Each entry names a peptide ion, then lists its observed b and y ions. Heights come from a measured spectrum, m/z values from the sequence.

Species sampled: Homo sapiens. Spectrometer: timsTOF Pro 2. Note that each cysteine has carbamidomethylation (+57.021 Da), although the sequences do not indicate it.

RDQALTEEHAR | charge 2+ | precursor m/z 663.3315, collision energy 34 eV
1169.555: 429 "y10"
1151.544: 570 "b10"
1080.507: 656 "b9"
1054.528: 337 "y9"
943.448: 496 "b8"
814.405: 858 "b7"
512.258: 999 "y4"
383.215: 362 "y3"

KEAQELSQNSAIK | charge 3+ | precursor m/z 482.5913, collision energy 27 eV
1186.570: 234 "b11"
786.399: 310 "b7"
747.400: 734 "y7"
699.367: 370 "b6"
660.367: 727 "y6"
586.283: 999 "b5"
532.309: 430 "y5"
457.241: 619 "b4"
418.266: 370 "y4"
393.703: 778 "b7²⁺"
374.203: 670 "y7²⁺"
293.645: 547 "b5²⁺"

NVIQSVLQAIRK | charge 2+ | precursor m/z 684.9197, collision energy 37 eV
1222.727: 717 "b11"
1155.721: 618 "y10"
1042.637: 968 "y9"
914.578: 999 "y8"
827.546: 602 "y7"
728.478: 351 "y6"
641.362: 686 "b6"
615.394: 389 "y5"
542.293: 625 "b5"
487.335: 724 "y4"
455.261: 862 "b4"
416.298: 633 "y3"
327.203: 930 "b3"
303.214: 923 "y2"

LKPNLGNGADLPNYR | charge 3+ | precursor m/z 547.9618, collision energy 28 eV
1076.512: 383 "y10"
1019.490: 240 "y9"
980.516: 498 "b10"
905.448: 297 "y8"
865.489: 354 "b9"
848.426: 580 "y7"
794.452: 365 "b8"
777.389: 988 "y6"
764.897: 279 "y14²⁺"
737.430: 261 "b7"
700.849: 559 "y13²⁺"
662.362: 200 "y5"
549.278: 999 "y4"
453.282: 279 "b4"
452.225: 347 "y3"
275.143: 641 "y4²⁺"
242.186: 301 "b2"

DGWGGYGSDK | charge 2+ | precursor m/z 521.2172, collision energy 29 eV
869.379: 267 "y8"
683.299: 999 "y7"
626.278: 462 "y6"
416.156: 290 "b4"
406.193: 304 "y4"
359.135: 256 "b3"
349.172: 235 "y3"

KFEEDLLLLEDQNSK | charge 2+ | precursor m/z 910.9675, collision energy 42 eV
1692.833: 579 "y14"
1230.662: 535 "b10"
1172.652: 455 "y10"
1101.619: 265 "b9"
1059.568: 275 "y9"
988.535: 769 "b8"
946.484: 509 "y8"
875.451: 734 "b7"
833.400: 595 "y7"
762.367: 999 "b6"
720.316: 400 "y6"
649.283: 544 "b5"
591.273: 385 "y5"
534.256: 879 "b4"
476.246: 679 "y4"

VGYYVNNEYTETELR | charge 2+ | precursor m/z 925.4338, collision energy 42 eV
1367.644: 340 "y11"
1268.575: 970 "y10"
911.447: 999 "y7"
582.292: 834 "b5"
518.293: 592 "y4"

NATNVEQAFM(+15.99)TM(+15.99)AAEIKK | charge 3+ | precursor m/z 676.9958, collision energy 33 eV
922.450: 288 "y16²⁺"
907.492: 999 "y8"
828.385: 186 "b8"
806.444: 442 "y7"
659.409: 621 "y6"
517.334: 461 "y4"

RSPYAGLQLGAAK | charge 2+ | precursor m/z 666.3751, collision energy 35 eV
1185.637: 215 "b12"
1114.600: 478 "b11"
1088.610: 800 "y11"
1043.563: 370 "b10"
991.557: 156 "y10"
986.542: 457 "b9"
873.458: 360 "b8"
745.399: 628 "b7"
700.435: 741 "y7"
632.315: 295 "b6"
587.351: 623 "y6"
575.294: 999 "b5"
459.293: 758 "y5"
346.208: 601 "y4"

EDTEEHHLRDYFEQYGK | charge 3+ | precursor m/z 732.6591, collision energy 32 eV
1025.432: 761 "b16²⁺"
991.412: 326 "b8"
925.926: 490 "y14²⁺"
915.390: 999 "b14²⁺"
741.269: 302 "b6"
728.354: 519 "y11²⁺"
713.305: 781 "b11²⁺"
659.825: 663 "y10²⁺"
603.283: 860 "y9²⁺"
475.167: 396 "b4"

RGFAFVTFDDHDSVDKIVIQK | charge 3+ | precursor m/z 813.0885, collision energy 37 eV
1293.601: 534 "b11"
1281.716: 256 "y11"
1156.542: 651 "b10"
1146.076: 895 "b20²⁺"
1144.657: 575 "y10"
1082.047: 465 "b19²⁺"
1041.515: 244 "b9"
1029.630: 587 "y9"
1025.505: 697 "b18²⁺"
975.971: 999 "b17²⁺"
942.598: 679 "y8"
843.530: 912 "y7"
829.923: 801 "y14²⁺"
779.420: 703 "b7"
704.818: 779 "b12²⁺"
698.875: 993 "y12²⁺"
678.372: 679 "b6"
641.362: 604 "y11²⁺"
600.408: 488 "y5"
515.319: 941 "y9²⁺"
487.324: 459 "y4"
388.255: 656 "y3"
361.198: 755 "b3"

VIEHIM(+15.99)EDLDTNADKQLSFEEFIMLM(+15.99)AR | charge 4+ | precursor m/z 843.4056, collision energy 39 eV
1497.689: 60 "b13"
1312.609: 103 "b11"
1311.107: 71 "b22²⁺"
1237.573: 124 "b21²⁺"
1211.561: 134 "b10"
1173.052: 145 "b20²⁺"
1155.554: 103 "y9"
1138.040: 124 "y19²⁺"
1108.531: 166 "b19²⁺"
1096.534: 121 "b9"
1080.527: 132 "y18²⁺"
1034.996: 199 "b18²⁺"
1030.003: 121 "y17²⁺"
1026.511: 192 "y8"
991.480: 132 "b17²⁺"
983.450: 164 "b8"
934.938: 133 "b16²⁺"
897.469: 153 "y7"
868.423: 106 "b7"
750.400: 150 "y6"
749.348: 66 "b13²⁺"
656.808: 238 "b11²⁺"
637.316: 999 "y5"
592.345: 214 "b5"
506.276: 314 "y4"
479.261: 165 "b4"
393.191: 87 "y3"
375.704: 192 "y6²⁺"
246.156: 121 "y2"